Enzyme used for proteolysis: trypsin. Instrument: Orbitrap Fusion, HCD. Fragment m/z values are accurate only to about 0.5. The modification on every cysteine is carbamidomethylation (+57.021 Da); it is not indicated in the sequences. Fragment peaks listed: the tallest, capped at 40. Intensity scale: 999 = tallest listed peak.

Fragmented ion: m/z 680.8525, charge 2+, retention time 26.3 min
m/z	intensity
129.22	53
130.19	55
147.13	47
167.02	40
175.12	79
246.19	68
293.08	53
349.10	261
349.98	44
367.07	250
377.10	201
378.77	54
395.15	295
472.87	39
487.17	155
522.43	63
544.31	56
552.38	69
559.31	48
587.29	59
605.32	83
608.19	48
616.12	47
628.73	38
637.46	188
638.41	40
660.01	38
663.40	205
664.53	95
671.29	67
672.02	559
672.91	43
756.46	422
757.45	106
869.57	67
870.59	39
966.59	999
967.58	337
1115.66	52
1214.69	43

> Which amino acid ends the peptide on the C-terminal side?
Residue: arginine (R).

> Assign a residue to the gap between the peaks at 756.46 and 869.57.
The peaks are 113.11 apart, matching leucine or isoleucine (L/I) with residue mass 113.08.

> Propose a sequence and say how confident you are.
EAGHPLPGDAAAVR (0.99)

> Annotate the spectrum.
m/z 175.12: y1
m/z 367.07: a4
m/z 377.10: b4-H2O
m/z 378.77: y8²⁺
m/z 395.15: b4
m/z 487.17: y5
m/z 552.38: y11²⁺
m/z 587.29: b6-H2O
m/z 605.32: b6
m/z 672.02: parent-H2O²⁺
m/z 756.46: y8
m/z 757.45: y8 M+1
m/z 869.57: y9
m/z 870.59: y9 M+1
m/z 966.59: y10
m/z 967.58: y10 M+1
m/z 1214.69: y13-NH3

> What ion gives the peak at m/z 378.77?
Peak at m/z 378.77, assigned y8²⁺: the last 8 residues (PGDAAAVR), charge 2+.

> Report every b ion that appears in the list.
b4 and b6.

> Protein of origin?
MxaH (mxaH, O30797), residues 68 to 81 (other genes whose proteins hold it: 2).